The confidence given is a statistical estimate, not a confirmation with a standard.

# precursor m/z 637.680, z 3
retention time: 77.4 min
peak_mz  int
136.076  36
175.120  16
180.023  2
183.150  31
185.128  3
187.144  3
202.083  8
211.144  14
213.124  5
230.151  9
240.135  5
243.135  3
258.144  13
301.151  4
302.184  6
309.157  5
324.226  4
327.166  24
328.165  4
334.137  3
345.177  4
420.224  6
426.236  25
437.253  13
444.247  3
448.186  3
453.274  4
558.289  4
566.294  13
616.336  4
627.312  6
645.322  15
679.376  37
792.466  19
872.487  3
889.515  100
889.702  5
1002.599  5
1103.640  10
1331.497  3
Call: [Carbamidomethyl]-VTSVNSYTLPILEYVR
Probability correct: 0.75
Precursor neutral mass: 1910.018 Da
What each peak is:
| m/z | ion |
|---|---|
| 175.120 | y1 |
| 437.253 | y3 |
| 566.294 | y4 |
| 679.376 | y5 |
| 792.466 | y6 |
| 889.515 | y7 |
| 1002.599 | y8 |
| 1103.640 | y9 |
| 258.144 | b2 |
| 345.177 | b3 |
| 444.247 | b4 |
| 558.289 | b5 |
| 645.322 | b6 |
| 420.224 | y3-NH3 |
| 872.487 | y7-NH3 |
| 240.135 | b2-H2O |
| 327.166 | b3-H2O |
| 426.236 | b4-H2O |
| 627.312 | b6-H2O |
| 230.151 | a2 |
| 183.150 | LP-CO internal |
| 202.083 | NS internal |
| 211.144 | LP internal |
| 243.135 | LE internal |
| 301.151 | SVN internal |
| 324.226 | LPI internal |
| 453.274 | PILE internal |
| 616.336 | PILEY internal |
| 136.076 | immonium Y |

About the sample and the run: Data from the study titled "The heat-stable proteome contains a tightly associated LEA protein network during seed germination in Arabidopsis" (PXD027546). Sample origin: Arabidopsis thaliana. The study follows Arabidopsis seed germination over 72 hours, from dry seed through 24, 36, 48, 60 and 72 hours after imbibition. It focuses on the heat-stable proteome, including late embryogenesis abundant proteins, alongside primary metabolites. Three biological replicates per time point were used for proteomics. Enzyme: trypsin. The peptide ions were fragmented by HCD; the mass spectrometer was Q Exactive HF.